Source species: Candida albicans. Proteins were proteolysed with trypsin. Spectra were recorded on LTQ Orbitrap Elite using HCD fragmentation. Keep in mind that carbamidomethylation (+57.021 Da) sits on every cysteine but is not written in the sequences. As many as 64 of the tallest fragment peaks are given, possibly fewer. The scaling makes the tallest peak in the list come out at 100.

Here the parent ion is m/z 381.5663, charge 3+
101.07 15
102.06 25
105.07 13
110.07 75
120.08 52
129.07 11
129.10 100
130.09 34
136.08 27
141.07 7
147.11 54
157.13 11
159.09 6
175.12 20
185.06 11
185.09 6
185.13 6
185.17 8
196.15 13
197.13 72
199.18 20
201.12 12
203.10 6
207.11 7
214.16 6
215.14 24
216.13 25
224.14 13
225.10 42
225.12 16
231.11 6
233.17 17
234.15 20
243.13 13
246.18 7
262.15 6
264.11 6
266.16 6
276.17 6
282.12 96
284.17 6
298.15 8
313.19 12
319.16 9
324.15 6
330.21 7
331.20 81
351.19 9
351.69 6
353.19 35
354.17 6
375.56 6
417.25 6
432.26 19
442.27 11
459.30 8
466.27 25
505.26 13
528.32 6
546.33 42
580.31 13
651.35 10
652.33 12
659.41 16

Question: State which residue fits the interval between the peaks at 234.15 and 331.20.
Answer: The spacing of 97.05 matches proline (P), whose residue mass is 97.05.

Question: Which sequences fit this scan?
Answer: QLELISKPSK
Confidence in the match: 99%

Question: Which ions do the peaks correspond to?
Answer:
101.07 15 a1
102.06 25 immonium E
105.07 13 n/a
110.07 75 n/a
120.08 52 n/a
129.07 11 n/a
129.10 100 y1-H2O
130.09 34 y1-NH3
136.08 27 n/a
141.07 7 n/a
147.11 54 y1
157.13 11 n/a
159.09 6 n/a
175.12 20 n/a
185.06 11 n/a
185.09 6 n/a
185.13 6 n/a
185.17 8 n/a
196.15 13 n/a
197.13 72 n/a
199.18 20 n/a
201.12 12 n/a
203.10 6 n/a
207.11 7 n/a
214.16 6 a2
215.14 24 n/a
216.13 25 y2-H2O
224.14 13 b2-H2O
225.10 42 n/a
225.12 16 b2-NH3
231.11 6 n/a
233.17 17 n/a
234.15 20 y2
243.13 13 n/a
246.18 7 n/a
262.15 6 n/a
264.11 6 n/a
266.16 6 n/a
276.17 6 n/a
282.12 96 n/a
284.17 6 n/a
298.15 8 n/a
313.19 12 y3-H2O
319.16 9 n/a
324.15 6 n/a
330.21 7 y6 2+
331.20 81 y3
351.19 9 n/a
351.69 6 n/a
353.19 35 b3-H2O
354.17 6 b3-NH3
375.56 6 precursor-H2O 3+
417.25 6 n/a
432.26 19 n/a
442.27 11 y4-NH3
459.30 8 y4
466.27 25 b4-H2O
505.26 13 n/a
528.32 6 y5-H2O
546.33 42 y5
580.31 13 n/a
651.35 10 n/a
652.33 12 n/a
659.41 16 y6

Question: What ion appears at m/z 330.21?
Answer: m/z 330.21 corresponds to y6 2+, i.e. the last 6 residues (ISKPSK), charge 2+.